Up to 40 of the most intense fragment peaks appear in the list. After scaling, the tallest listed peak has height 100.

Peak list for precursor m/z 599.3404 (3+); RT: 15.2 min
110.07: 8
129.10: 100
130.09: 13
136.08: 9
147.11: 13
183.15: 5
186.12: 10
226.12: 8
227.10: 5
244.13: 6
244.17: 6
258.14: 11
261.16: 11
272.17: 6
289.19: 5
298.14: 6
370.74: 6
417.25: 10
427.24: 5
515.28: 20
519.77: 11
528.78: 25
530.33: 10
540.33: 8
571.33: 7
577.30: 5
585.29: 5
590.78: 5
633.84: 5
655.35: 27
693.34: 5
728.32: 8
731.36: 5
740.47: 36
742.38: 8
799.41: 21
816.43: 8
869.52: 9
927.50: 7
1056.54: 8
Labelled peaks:
y1 +K: 147.11
y2 +N: 261.16
y4 +GV: 417.25
y5 +I: 530.33
y7 +PI: 740.47
y7²⁺: 370.74
y8 +E: 869.52
y11²⁺ +SGK: 571.33
b4: 427.24
b5 +I: 540.33
b6 +D: 655.35
b7 +S: 742.38
b8 +G: 799.41
b9 +K: 927.50
b10 +E: 1056.54
b10²⁺: 528.78
b11²⁺ +P: 577.30
b12²⁺ +I: 633.84
y1-H2O: 129.10
y1-NH3: 130.09
y2-NH3: 244.13
b10-H2O²⁺: 519.77
int GK: 186.12
int EP: 227.10
int KE: 258.14
Best candidate: RQAAIDSGKEPIIGVNK
Chance of being right: 99%
Modifications: none | Precursor mass error: +2.3 ppm | Intensity explained: 77% | Backbone bonds with an ion: 12 of 16 | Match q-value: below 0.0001 | Protein: methylmalonyl-CoA mutase (Amuc_1983, B2UNS8) | Observed mass: 1794.999 Da | Stretches of unproven order: R1-A4, G14-V15

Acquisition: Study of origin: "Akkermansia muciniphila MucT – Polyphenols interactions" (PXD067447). The material is from Akkermansia muciniphila ATCC BAA-835. Conditions of this sample: strain: MucT (ATCC BAA-835); material: cells; medium: basal medium; treatment: vehicle control; time: 21 h. Protein cleavage by trypsin. The mass spectrometer used was Orbitrap Exploris 480, with HCD as the fragmentation method.